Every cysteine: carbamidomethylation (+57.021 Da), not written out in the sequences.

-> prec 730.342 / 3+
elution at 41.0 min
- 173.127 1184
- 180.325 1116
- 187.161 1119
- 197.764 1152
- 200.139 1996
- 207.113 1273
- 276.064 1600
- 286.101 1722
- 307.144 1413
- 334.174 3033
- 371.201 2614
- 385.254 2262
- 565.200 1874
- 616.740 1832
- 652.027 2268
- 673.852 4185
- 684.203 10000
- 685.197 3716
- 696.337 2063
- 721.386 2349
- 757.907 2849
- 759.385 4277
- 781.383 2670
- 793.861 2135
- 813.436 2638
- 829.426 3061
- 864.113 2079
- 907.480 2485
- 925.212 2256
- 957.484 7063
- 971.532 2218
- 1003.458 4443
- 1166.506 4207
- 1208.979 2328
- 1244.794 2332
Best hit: DCTLLREDYLECLHHSK
Match confidence: very likely, 90%
Elemental formula: C92H145N27O31S2 | Explained intensity: 30% | Bonds covered: 7 of 16 | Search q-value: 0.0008 | Precursor neutral mass: 2188.004 Da | Stretches of unproven order: D1-C2, T3-L5, E7-D8, L10-E11, C12-H14, H15-K17
Explained peaks: 371.201 -> y3; 781.383 -> y6; 793.861 -> y12²⁺; 957.484 -> y15²⁺; 276.064 -> b2; 759.385 -> b6; 1003.458 -> b8; 1166.506 -> b9

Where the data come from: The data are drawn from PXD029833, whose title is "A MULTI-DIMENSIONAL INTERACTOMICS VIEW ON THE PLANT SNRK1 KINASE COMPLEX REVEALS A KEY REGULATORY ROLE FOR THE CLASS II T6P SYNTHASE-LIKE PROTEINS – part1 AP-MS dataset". The sample was taken from Arabidopsis thaliana. Protein digestion was performed with trypsin.